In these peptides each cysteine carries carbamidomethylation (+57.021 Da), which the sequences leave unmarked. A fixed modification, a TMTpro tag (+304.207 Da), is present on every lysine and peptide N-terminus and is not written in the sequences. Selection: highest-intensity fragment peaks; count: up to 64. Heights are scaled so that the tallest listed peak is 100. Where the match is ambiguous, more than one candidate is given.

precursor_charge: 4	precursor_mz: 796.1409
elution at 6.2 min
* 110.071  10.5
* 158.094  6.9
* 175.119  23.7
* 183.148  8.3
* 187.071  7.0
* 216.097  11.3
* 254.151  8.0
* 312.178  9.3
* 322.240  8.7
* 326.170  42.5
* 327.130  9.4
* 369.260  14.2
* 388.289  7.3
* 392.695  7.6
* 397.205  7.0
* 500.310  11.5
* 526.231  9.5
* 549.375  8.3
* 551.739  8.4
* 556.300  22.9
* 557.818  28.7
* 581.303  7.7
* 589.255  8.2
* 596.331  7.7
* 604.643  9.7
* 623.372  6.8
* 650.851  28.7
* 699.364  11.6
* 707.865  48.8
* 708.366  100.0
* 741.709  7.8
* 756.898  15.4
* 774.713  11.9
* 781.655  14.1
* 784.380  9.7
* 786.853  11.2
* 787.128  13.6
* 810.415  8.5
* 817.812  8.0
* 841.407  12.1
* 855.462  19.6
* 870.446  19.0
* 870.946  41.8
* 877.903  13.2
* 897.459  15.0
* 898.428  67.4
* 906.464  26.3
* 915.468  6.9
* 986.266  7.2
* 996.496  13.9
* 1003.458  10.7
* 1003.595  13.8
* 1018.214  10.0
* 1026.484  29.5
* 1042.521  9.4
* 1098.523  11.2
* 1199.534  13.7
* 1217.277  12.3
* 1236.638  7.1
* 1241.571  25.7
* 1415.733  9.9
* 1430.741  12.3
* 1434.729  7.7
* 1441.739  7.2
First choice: KFDDGEDPLDAESQQGGGGNPFHR
Confidence: near certain
Formula: C124[13C]14H207N35[15N]4O47; Monoisotopic mass: 3180.5358 Da; Intensity explained: 58%; Backbone bonds with an ion: 16 of 23; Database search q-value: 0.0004; From protein: DnaJ homolog subfamily C member 3 (DNAJC3, Q13217); Protein positions: 457-480; Taxon: Homo sapiens; Precursor neutral mass: 3180.534 Da
Annotated peaks:
* 110.071  10.5 <H immonium>
* 158.094  6.9 <y1-NH3>
* 175.119  23.7 <y1>
* 183.148  8.3 <unassigned>
* 187.071  7.0 <internal GE>
* 216.097  11.3 <internal SQ>
* 254.151  8.0 <unassigned>
* 312.178  9.3 <y2>
* 322.240  8.7 <unassigned>
* 326.170  42.5 <internal DPL>
* 327.130  9.4 <unassigned>
* 369.260  14.2 <b1++>
* 388.289  7.3 <unassigned>
* 392.695  7.6 <y7++>
* 397.205  7.0 <internal PLDA>
* 500.310  11.5 <b3++>
* 526.231  9.5 <unassigned>
* 549.375  8.3 <unassigned>
* 551.739  8.4 <unassigned>
* 556.300  22.9 <y4>
* 557.818  28.7 <b4++>
* 581.303  7.7 <unassigned>
* 589.255  8.2 <unassigned>
* 596.331  7.7 <unassigned>
* 604.643  9.7 <unassigned>
* 623.372  6.8 <unassigned>
* 650.851  28.7 <b6++>
* 699.364  11.6 <b7-H2O++>
* 707.865  48.8 <unassigned>
* 708.366  100.0 <b7++>
* 741.709  7.8 <unassigned>
* 756.898  15.4 <b8++>
* 774.713  11.9 <unassigned>
* 781.655  14.1 <unassigned>
* 784.380  9.7 <y7>
* 786.853  11.2 <unassigned>
* 787.128  13.6 <unassigned>
* 810.415  8.5 <unassigned>
* 817.812  8.0 <unassigned>
* 841.407  12.1 <y8>
* 855.462  19.6 <unassigned>
* 870.446  19.0 <unassigned>
* 870.946  41.8 <b10++>
* 877.903  13.2 <unassigned>
* 897.459  15.0 <b11-H2O++>
* 898.428  67.4 <y9>
* 906.464  26.3 <b11++>
* 915.468  6.9 <unassigned>
* 986.266  7.2 <unassigned>
* 996.496  13.9 <unassigned>
* 1003.458  10.7 <unassigned>
* 1003.595  13.8 <unassigned>
* 1018.214  10.0 <unassigned>
* 1026.484  29.5 <y10>
* 1042.521  9.4 <unassigned>
* 1098.523  11.2 <unassigned>
* 1199.534  13.7 <unassigned>
* 1217.277  12.3 <unassigned>
* 1236.638  7.1 <unassigned>
* 1241.571  25.7 <y12>
* 1415.733  9.9 <b7>
* 1430.741  12.3 <unassigned>
* 1434.729  7.7 <unassigned>
* 1441.739  7.2 <unassigned>

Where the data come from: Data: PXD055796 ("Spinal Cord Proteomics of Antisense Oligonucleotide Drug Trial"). The sample material stems from Homo sapiens. Sample conditions: run type: fraction series; material: spinal cord tissue; extract: high-pH reversed-phase peptide fraction; fraction: 58. Digest: trypsin. Instrument used: Orbitrap Astral. Fragmentation used: HCD.